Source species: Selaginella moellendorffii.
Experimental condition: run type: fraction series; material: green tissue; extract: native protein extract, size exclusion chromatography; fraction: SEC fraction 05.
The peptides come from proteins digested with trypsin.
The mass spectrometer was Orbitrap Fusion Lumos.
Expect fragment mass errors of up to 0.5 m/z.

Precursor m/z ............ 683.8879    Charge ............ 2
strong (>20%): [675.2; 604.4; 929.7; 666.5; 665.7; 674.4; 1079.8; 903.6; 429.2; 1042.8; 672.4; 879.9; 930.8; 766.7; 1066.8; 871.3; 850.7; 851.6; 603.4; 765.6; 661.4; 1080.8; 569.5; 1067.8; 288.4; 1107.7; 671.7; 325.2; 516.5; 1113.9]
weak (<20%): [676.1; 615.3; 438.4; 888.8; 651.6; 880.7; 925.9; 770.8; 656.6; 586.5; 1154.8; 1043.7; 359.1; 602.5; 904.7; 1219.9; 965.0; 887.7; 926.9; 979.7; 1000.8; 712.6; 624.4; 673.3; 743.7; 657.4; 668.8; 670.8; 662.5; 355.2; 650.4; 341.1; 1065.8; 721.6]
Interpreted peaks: 288.4 -> y2 +LR | 516.5 -> y4 +LD | 743.7 -> y6 +QV | 929.7 -> y8 +GE | 1042.8 -> y9 +I | 1113.9 -> y10 +A | 438.4 -> b5 | 624.4 -> b7 +GE | 1079.8 -> b11 | 675.2 -> p-H2O²⁺ | 930.8 -> y8+i | 1043.7 -> y9+i | 1080.8 -> b11+i
Leading candidate: PGVAIGEQVLDLR (0.99)
Formula: C60H103N17O19
Theoretical neutral mass: 1365.7616 Da
Precursor mass error: -0.3 ppm
Matched intensity: 27%
Backbone bonds with an ion: 6 of 12
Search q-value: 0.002
Protein's organism: Selaginella moellendorffii
Measured neutral mass: 1365.761 Da
Order not shown by the fragments: P1-V3, G6-E7, Q8-V9, L10-D11, L12-R13